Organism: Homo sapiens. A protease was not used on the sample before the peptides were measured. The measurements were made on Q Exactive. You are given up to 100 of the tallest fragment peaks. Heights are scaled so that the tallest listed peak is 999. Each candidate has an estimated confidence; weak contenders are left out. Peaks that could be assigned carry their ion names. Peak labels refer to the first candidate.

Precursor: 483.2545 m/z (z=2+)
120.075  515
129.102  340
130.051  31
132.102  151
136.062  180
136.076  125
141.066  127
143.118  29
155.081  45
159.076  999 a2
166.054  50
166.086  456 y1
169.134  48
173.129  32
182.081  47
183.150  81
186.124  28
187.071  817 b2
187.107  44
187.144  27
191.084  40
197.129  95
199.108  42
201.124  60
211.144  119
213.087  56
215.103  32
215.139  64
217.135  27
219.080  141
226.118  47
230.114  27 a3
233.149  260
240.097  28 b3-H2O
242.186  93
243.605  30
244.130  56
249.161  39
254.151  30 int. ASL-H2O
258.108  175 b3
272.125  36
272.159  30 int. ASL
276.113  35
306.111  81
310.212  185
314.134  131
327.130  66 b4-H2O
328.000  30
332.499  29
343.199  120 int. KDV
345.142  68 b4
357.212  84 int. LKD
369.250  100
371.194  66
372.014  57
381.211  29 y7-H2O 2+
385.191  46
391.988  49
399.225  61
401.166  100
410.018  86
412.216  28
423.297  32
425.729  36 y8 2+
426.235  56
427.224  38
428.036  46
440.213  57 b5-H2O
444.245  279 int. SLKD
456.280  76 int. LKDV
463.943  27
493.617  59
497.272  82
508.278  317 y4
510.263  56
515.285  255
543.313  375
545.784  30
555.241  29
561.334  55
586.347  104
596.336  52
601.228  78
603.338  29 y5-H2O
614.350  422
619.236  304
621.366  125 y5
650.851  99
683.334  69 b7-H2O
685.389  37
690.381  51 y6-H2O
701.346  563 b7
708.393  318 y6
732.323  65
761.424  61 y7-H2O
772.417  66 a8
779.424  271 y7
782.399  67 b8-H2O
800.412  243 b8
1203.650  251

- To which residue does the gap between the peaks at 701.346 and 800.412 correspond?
  The gap equals 99.066 and corresponds to valine (V), which has a residue mass of 99.068.

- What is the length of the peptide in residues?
  Length: 9 residues.

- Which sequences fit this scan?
  1. DAASLKDVF (secure)